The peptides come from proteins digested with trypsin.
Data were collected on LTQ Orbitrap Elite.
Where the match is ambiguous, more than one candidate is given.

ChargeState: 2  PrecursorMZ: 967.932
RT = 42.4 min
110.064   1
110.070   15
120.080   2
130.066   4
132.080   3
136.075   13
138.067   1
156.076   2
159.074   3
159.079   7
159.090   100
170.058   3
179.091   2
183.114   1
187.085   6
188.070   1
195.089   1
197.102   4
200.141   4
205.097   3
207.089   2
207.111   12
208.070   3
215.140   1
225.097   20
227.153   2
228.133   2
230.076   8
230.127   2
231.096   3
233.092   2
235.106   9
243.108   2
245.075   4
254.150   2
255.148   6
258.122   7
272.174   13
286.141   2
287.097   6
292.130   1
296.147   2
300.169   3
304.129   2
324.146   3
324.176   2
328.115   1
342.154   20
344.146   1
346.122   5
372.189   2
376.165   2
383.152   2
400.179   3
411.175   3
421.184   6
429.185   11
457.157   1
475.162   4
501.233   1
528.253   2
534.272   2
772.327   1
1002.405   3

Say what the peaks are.
y1 (205.097) | y2 (342.154) | y3 (429.185) | y4 (528.253) | y6 (772.327) | y8 (1002.405) | b2 (235.106) | b3 (421.184) | b4 (534.272) | y1-H2O (187.085) | y2-H2O (324.146) | y3-H2O (411.175) | a2 (207.111) | internal SH-CO (197.102) | internal SH (225.097) | internal LN (228.133) | internal ND (230.076) | internal AW-CO (230.127) | internal TE (231.096) | internal ED (245.075) | internal AW (258.122) | internal WL-CO (272.174) | internal NDG (287.097) | internal WL (300.169) | internal TED (346.122) | internal LNDG (400.179) | internal TEDE (475.162) | H immonium (110.070) | Y immonium (136.075) | W immonium (159.090)

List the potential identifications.
  YAWLNDGITEDEVSHW: 99%

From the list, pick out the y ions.
y1, y2, y3, y4, y6 and y8.

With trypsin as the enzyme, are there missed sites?
Missed sites: 0.